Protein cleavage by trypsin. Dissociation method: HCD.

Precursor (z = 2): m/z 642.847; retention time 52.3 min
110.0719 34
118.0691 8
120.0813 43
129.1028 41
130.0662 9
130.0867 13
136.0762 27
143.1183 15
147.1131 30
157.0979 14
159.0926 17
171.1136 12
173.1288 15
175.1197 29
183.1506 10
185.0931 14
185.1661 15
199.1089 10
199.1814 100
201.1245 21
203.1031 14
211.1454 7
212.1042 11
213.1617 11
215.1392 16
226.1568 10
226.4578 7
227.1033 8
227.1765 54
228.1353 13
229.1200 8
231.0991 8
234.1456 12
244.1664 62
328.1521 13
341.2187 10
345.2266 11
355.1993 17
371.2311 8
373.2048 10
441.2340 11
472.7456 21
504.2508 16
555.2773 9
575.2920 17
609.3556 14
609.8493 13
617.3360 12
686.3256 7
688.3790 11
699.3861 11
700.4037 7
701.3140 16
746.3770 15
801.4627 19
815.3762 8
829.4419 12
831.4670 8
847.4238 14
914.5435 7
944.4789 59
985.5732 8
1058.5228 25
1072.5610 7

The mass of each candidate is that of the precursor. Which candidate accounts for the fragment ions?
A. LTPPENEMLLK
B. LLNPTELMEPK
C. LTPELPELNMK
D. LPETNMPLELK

(B)
Matching the b and y ions to the spectrum gives 2 for A, 11 for B, 3 for C and 5 for D.

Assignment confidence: very strong
Fragment matches: 129.1028 (y1-H2O), 130.0867 (y1-NH3), 147.1131 (y1), 171.1136 (int. PT-CO), 199.1089 (int. PT), 199.1814 (a2), 203.1031 (int. TE-CO), 212.1042 (int. NP), 226.1568 (y2-H2O), 227.1033 (int. EP), 227.1765 (b2), 228.1353 (int. LN), 231.0991 (int. TE), 244.1664 (y2), 328.1521 (int. PTE), 341.2187 (b3), 355.1993 (y3-H2O), 441.2340 (int. PTEL), 472.7456 (y8++), 504.2508 (y4), 617.3360 (y5), 746.3770 (y6), 847.4238 (y7), 944.4789 (y8), 1058.5228 (y9)